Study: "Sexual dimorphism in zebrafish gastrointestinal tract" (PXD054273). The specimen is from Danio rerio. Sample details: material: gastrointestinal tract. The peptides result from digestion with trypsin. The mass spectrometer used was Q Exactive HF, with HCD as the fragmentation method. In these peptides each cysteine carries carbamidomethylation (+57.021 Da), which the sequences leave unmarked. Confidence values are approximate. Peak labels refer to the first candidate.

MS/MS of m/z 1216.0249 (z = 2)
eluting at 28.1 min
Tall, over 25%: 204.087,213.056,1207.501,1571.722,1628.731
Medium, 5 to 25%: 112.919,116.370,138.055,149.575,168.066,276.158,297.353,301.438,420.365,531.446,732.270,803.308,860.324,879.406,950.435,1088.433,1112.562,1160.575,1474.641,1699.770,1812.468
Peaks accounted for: {"276.158": "y2", "950.435": "y8", "1160.575": "y10", "1474.641": "y13", "1571.722": "y14", "1628.731": "y15", "1699.770": "y16", "732.270": "b6", "803.308": "b7", "860.324": "b8", "1207.501": "parent-NH3(2+)"}
Candidates, best first: {"DKEDEDAGPPCGPIACNETVEK": 0.90}
Share of listed intensity explained: 45% | Cleavages seen: 7 of 21 | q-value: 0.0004 | Source protein: Proteasome activator complex subunit 1 (psme1, Q9PTH5) | Residues: 88-109